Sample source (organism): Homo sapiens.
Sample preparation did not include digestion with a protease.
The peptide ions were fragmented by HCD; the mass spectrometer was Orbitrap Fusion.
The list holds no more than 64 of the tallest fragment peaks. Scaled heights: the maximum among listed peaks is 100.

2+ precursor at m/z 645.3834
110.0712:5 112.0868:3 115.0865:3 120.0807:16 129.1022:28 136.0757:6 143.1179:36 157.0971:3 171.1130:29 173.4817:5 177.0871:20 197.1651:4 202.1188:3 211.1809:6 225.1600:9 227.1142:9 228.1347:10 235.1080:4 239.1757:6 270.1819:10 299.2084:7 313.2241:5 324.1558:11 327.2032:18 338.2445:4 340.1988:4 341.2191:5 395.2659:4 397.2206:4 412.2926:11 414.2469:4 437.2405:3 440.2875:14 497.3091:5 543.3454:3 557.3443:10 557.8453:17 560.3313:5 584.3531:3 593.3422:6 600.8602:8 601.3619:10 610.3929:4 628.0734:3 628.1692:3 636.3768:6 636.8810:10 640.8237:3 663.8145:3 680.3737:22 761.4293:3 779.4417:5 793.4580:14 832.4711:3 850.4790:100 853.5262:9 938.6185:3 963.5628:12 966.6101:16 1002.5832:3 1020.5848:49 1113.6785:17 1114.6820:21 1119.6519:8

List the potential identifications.
  GLVGIGLSRLFSA | 0.99

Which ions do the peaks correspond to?
850.4790: y8; 1020.5848: y10; 143.1179: a2; 171.1130: b2; 129.1022: int VG-CO; 680.3737: y6; 1114.6820: b11 iso1; 177.0871: y2; 327.2032: b4; 1113.6785: b11; 120.0807: imm F; 966.6101: b10; 793.4580: y7; 440.2875: b5; 963.5628: y9; 412.2926: a5; 324.1558: y3; 557.3443: b11^2; 601.3619: b12^2 iso1; 228.1347: int GIG; 270.1819: b3; 853.5262: b9; 600.8602: b12^2; 1119.6519: y11; 299.2084: a4; 593.3422: y5; 636.3768: parent-H2O^2; 560.3313: y11^2; 341.2191: int GIGL; 497.3091: b6; 610.3929: b7; 414.2469: int GLSR; 235.1080: int FS; 157.0971: int VG; 832.4711: y8-H2O; 938.6185: a10; 112.0868: imm R-NH3; 437.2405: y4; 1002.5832: y10-H2O

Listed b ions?
b2, b3, b4, b5, b6, b7, b9, b10, b11 and b12.

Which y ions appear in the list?
y2, y3, y4, y5, y6, y7, y8, y9, y10 and y11.

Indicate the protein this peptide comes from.
Squalene synthase (FDFT1, P37268), residues 177 to 189.